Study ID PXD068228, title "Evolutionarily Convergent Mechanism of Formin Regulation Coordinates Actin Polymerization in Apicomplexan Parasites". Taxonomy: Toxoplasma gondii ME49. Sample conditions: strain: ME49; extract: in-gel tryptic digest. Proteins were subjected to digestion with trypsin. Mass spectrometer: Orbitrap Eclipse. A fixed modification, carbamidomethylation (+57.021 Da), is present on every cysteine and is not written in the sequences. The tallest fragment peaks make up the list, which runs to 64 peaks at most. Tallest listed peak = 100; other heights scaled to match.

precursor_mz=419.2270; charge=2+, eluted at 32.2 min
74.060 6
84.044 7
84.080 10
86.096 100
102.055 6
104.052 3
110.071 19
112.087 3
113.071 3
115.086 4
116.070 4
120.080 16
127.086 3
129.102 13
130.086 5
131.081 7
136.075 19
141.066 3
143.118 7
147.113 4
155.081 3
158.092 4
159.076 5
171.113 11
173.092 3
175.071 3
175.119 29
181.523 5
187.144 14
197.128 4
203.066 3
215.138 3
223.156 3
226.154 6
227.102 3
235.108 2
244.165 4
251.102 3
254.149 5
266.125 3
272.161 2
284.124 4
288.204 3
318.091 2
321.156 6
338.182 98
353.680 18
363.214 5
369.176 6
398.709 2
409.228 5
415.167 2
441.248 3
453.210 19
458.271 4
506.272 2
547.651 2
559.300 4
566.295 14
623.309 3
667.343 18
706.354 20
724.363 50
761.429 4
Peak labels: 175.12 y1, 338.18 y2, 453.21 y3, 566.30 y4, 667.34 y5, 724.36 y6, 171.11 b2, 272.16 b3, 158.09 y1-NH3, 321.16 y2-NH3, 706.35 y6-H2O, 353.68 y6-H2O++, 254.15 b3-H2O, 143.12 a2, 244.17 a3, 131.08 internal GT-CO, 141.07 internal GT-H2O, 159.08 internal GT, 187.14 internal TL-CO, 197.13 internal TL-H2O, 215.14 internal TL, 74.06 immonium T, 86.10 immonium L/I, 112.09 immonium R-NH3, 136.08 immonium Y
Putative peptide: LGTLDYR
Certainty: 0.99
Modifications: none | Theoretical neutral mass: 836.4392 Da | Mass error: +0.3 ppm | Explained intensity: 71% | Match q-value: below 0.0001 | Species: Toxoplasma gondii | Measured neutral mass: 836.439 Da